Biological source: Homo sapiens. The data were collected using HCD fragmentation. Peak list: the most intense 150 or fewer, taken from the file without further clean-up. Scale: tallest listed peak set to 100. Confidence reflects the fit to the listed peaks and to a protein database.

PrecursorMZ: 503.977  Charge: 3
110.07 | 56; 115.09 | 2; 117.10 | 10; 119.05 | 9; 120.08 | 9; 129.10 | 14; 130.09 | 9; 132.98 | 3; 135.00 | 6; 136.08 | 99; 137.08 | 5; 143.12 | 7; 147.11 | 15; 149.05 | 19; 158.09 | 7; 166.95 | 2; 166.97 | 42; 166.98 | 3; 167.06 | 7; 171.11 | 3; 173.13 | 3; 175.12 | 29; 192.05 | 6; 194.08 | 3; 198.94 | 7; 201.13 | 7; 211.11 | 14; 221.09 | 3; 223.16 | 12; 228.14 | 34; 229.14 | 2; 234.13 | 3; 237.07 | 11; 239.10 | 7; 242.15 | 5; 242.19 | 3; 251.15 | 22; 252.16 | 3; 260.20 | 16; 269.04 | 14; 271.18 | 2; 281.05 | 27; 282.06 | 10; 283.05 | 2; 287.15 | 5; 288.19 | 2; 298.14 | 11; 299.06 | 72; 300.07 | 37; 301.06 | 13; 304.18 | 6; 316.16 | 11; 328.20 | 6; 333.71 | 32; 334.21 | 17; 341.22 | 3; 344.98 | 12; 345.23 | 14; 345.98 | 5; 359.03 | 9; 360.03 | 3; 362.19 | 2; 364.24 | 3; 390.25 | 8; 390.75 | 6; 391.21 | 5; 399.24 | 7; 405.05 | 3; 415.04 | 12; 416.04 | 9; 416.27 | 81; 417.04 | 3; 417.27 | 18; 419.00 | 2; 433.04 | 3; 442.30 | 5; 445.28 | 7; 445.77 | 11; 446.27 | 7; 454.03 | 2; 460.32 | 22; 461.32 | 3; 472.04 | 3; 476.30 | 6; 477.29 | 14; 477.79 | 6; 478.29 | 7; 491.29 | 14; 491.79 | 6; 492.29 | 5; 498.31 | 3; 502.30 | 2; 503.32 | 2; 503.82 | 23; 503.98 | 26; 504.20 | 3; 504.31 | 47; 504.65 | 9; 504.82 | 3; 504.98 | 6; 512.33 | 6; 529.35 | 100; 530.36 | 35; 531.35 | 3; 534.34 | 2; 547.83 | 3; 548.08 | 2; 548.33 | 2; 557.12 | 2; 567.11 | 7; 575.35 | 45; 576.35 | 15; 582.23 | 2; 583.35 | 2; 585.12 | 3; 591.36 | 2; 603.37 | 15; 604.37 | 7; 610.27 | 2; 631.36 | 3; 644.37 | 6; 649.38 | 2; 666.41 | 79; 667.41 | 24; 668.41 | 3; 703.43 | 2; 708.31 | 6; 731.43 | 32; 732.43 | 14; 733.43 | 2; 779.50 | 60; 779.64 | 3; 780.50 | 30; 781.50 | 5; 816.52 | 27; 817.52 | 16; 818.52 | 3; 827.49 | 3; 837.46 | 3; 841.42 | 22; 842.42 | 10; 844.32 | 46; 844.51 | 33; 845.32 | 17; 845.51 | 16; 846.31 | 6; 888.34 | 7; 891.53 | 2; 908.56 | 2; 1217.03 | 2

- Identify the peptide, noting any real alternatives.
  FRSLVQLHLAGLR, probability 99%

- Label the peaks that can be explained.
  Imm-H (110.07) | Imm-F (120.08) | int. GL-CO (143.12) | y1-NH3 (158.09) | int. GL (171.11) | int. SL-CO (173.13) | y1 (175.12) | int. SL (201.13) | int. LH-CO (223.16) | int. VQ (228.14) | int. VQ M+1 (229.14) | int. QL (242.15) | int. LH (251.15) | int. LH M+1 (252.16) | y2-NH3 (271.18) | b2-NH3 (287.15) | b2 (304.18) | y3-NH3 (328.20) | y6^2+ (333.71) | y6^2+ M+1 (334.21) | int. LVQ (341.22) | y3 (345.23) | int. LHL (364.24) | y7^2+ (390.25) | y7^2+ M+1 (390.75) | b3 (391.21) | y4-NH3 (399.24) | y4 (416.27) | y4 M+1 (417.27) | y8-NH3^2+ (445.77) | b8^2+ (491.29) | b8^2+ M+1 (491.79) | b8^2+ M+2 (492.29) | precursor-NH3^3+ (498.31) | precursor^3+ (503.98) | precursor^3+ M+1 (504.31) | precursor^3+ M+2 (504.65) | precursor^3+ M+3 (504.98) | y5-NH3 (512.33) | y5 (529.35) | y5 M+1 (530.36) | y5 M+2 (531.35) | b9^2+ (547.83) | b9^2+ M+1 (548.33) | b10^2+ (583.35) | b5 (603.37) | b5 M+1 (604.37) | y6-NH3 (649.38) | y6 (666.41) | y6 M+1 (667.41) | a6 (703.43) | b6 (731.43) | b6 M+1 (732.43) | b6 M+2 (733.43) | y7 (779.50) | y7 M+1 (780.50) | y7 M+2 (781.50) | a7 (816.52) | a7 M+1 (817.52) | a7 M+2 (818.52) | b7-NH3 (827.49) | b7 (844.51) | b7 M+1 (845.51)

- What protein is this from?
  F-box/LRR-repeat protein 15 (FBXL15, Q9H469), residues 51 to 63.

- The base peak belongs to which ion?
  The ion y5 gives the peak at m/z 529.35; it corresponds to the last 5 residues (LAGLR), charge 1+.

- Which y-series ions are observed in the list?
  y1, y3, y4, y5, y6 and y7.